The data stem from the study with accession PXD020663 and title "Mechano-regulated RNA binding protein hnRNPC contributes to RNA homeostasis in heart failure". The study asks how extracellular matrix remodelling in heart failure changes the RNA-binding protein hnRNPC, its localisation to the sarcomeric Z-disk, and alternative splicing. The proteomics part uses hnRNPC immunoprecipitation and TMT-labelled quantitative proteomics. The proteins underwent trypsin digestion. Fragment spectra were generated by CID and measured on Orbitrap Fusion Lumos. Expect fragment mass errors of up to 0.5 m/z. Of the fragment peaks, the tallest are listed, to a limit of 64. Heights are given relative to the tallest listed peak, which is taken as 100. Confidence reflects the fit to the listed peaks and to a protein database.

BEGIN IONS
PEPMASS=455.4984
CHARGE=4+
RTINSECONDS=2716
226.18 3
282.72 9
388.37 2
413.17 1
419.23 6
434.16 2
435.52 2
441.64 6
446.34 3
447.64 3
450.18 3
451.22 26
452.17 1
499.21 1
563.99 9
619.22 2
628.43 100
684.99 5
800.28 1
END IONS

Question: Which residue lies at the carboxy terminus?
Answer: K, that is, lysine.

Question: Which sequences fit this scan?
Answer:
1. [+304.2071]-EDRYEEEIK[+304.2071] - 98%

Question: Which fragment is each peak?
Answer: 226.18 is y1++ | 282.72 is y2++ | 451.22 is y1 | 452.17 is y1 isotope | 563.99 is b6++ | 628.43 is b7++